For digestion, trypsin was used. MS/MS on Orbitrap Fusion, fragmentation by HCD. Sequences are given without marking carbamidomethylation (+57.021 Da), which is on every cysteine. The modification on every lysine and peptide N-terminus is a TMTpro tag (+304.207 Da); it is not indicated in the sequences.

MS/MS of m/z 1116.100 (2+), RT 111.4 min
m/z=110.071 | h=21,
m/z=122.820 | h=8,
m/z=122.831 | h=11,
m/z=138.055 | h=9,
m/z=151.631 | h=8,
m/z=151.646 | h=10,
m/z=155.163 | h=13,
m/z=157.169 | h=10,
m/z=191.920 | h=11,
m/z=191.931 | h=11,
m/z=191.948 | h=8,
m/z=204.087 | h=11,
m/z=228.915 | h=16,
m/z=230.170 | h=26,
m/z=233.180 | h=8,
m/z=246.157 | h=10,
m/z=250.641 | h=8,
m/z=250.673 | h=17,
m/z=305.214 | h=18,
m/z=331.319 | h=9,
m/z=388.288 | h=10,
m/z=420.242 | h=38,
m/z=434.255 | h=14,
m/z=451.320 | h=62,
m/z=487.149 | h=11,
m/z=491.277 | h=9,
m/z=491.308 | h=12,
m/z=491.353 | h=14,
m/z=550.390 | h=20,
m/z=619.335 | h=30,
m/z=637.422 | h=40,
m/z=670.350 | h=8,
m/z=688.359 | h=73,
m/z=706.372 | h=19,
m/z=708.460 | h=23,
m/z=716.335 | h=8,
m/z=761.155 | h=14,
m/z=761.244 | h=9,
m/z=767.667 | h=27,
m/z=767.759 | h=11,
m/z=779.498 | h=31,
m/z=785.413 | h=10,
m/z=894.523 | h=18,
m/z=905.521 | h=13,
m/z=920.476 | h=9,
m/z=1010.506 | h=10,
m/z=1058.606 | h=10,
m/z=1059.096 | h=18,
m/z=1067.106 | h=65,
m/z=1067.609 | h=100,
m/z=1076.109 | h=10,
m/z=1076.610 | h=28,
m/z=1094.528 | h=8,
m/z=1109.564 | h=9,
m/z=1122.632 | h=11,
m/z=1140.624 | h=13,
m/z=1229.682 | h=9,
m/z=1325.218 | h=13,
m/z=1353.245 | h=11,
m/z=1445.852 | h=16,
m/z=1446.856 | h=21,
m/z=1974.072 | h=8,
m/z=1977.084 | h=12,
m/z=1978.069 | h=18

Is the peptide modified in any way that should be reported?
Yep: phosphorylation on S4.

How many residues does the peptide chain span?
Length: 15 residues.

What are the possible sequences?
DAQS(+79.97)PLLEVDAASVK - secure

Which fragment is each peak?
451.320 = y1+ | 550.390 = y2+ | 637.422 = y3+ | 708.460 = y4+ | 779.498 = y5+ | 894.523 = y6+ | 1122.632 = y8+ | 1445.852 = y11+ | 420.242 = b1+ | 491.277 = b2+ | 619.335 = b3+ | 1109.564 = b7+ | 688.359 = b4-H3PO4+ | 785.413 = b5-H3PO4+ | 1140.624 = b8-H3PO4+ | 1067.106 = prec-H3PO4++ | 305.214 = intact tag | 1067.609 = prec-H3PO4++ M+1 | 1446.856 = y11+ M+1

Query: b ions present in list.
b1, b2, b3 and b7.